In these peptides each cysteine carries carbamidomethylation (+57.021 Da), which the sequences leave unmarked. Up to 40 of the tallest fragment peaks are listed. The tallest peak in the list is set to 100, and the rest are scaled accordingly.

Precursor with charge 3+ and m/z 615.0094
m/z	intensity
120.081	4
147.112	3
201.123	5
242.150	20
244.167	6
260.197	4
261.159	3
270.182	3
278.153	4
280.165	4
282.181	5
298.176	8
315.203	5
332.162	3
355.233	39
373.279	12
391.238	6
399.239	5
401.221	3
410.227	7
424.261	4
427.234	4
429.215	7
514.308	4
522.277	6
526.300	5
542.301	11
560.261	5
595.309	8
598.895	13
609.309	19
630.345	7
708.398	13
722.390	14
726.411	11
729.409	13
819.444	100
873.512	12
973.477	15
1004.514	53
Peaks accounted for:
mz,ion
147.112,y1
201.123,b2
242.150,int. LGA
270.182,int. VLG
278.153,y2
280.165,int. PLS-18
282.181,b3-18
298.176,int. PLS
332.162,int. LSM
391.238,y3
401.221,y7-18^2
410.227,y7^2
429.215,int. PLSM
522.277,y4
542.301,int. PLSML
609.309,y5
708.398,b9-18
722.390,y6
726.411,b9
819.444,y7
1004.514,y9
Candidate: VTVLGAAGGIGQPLSMLMK
Assignment confidence: 0.99
Molecular formula: C81H143N21O23S2
Calculated mass: 1842.0107 Da
Precursor error: -2.4 ppm
Share of listed intensity explained: 64%
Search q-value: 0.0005
Protein: Malate dehydrogenase (PPAR00522_LOCUS17819, A0A6U0Y689)

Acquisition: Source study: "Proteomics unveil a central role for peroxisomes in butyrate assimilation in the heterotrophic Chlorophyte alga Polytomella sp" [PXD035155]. The sample analysed here came from Polytomella sp. SAG 198.80. The proteins had been digested by trypsin. Instrument for these spectra: Q Exactive HF.